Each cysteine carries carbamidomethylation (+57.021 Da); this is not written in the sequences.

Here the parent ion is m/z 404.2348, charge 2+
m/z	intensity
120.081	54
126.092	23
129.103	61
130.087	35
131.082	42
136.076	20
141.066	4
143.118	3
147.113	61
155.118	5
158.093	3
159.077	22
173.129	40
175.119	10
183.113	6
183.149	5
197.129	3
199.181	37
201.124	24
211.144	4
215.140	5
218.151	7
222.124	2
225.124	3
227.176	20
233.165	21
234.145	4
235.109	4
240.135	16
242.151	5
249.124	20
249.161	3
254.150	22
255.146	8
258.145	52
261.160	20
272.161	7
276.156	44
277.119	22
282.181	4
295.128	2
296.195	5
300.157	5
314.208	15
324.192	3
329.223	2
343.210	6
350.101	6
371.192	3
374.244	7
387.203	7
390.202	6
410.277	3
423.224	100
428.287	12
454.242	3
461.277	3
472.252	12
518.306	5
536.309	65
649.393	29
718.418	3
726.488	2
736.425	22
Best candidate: ASLIFEK (99%)
PTMs: none
Monoisotopic mass: 806.4538 Da
Bonds covered: 6 of 6
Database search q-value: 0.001
Observed mass: 806.455 Da
Residues whose order the peaks leave open: none
What each peak is: [(147.113, "y1"), (276.156, "y2"), (423.224, "y3"), (536.309, "y4"), (649.393, "y5"), (736.425, "y6"), (159.077, "b2"), (272.161, "b3"), (129.103, "y1-H2O"), (130.087, "y1-NH3"), (258.145, "y2-H2O"), (718.418, "y6-H2O"), (141.066, "b2-H2O"), (254.150, "b3-H2O"), (131.082, "a2"), (173.129, "internal SL-CO"), (183.113, "internal SL-H2O"), (199.181, "internal LI-CO"), (201.124, "internal SL"), (227.176, "internal LI"), (233.165, "internal IF-CO"), (249.124, "internal FE-CO"), (261.160, "internal IF"), (277.119, "internal FE"), (296.195, "internal SLI-H2O"), (314.208, "internal SLI"), (374.244, "internal LIF"), (390.202, "internal IFE"), (461.277, "internal SLIF"), (120.081, "immonium F")]

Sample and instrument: Recorded for this sample: organism: Clostridium kluyveri-dominated enrichment culture; material: cell pellet; medium: mineral medium. The protein sample was treated with trypsin for digestion. Spectra were acquired by HCD fragmentation; the instrument was Q Exactive.